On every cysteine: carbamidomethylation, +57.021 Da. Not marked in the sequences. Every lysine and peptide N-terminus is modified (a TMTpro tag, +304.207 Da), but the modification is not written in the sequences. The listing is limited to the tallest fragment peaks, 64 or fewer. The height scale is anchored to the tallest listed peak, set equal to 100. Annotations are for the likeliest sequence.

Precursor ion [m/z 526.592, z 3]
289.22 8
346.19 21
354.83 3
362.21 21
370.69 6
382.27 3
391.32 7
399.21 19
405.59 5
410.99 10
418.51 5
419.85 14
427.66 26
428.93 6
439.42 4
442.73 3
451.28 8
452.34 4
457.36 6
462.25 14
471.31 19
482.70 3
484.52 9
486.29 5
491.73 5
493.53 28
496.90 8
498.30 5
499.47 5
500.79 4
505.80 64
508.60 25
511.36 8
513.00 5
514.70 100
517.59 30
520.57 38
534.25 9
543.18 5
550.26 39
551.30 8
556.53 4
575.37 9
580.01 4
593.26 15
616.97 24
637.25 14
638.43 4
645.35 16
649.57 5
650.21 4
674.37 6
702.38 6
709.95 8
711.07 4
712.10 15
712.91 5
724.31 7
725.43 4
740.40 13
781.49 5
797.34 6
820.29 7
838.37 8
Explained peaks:
- y3 +GGR, 289.22
- y4 +G, 346.19
- y6 +GF, 550.26
- y7 +S, 637.25
- y8 +S, 724.31
- y10 +GG, 838.37
- y10++, 419.85
- y11++ +F, 493.53
- b1 +G, 362.21
- b4 +GSS, 593.26
- b5 +F, 740.40
- b6 +G, 797.34
- b7++ +G, 427.66
- b8++ +S, 471.31
- b9++ +S, 514.70
- b11++ +GF, 616.97
- b12++ +G, 645.35
- b4-H2O, 575.37
- b8-H2O++, 462.25
- b9-H2O++, 505.80
- b10-H2O++, 534.25
- precursor-H2O+++, 520.57
- y6 isotope, 551.30
- y7 isotope, 638.43
- y8 isotope, 725.43
Candidates:
  GGSSFGGSSGFGGGR (confidence 99%)
Explained intensity: 65%
Bond coverage: 9 of 14
Peptide ends: one end was not made by the enzyme
Order taken from the database: G2-S4, G10-F11, G13-R15

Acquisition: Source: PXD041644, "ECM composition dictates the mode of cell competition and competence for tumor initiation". The sample is from Mus musculus. Experimental condition: material: dermis. Proteolysis: trypsin. The instrument was Orbitrap Fusion Lumos, and the fragmentation method was CID. Fragment m/z values are accurate only to about 0.5.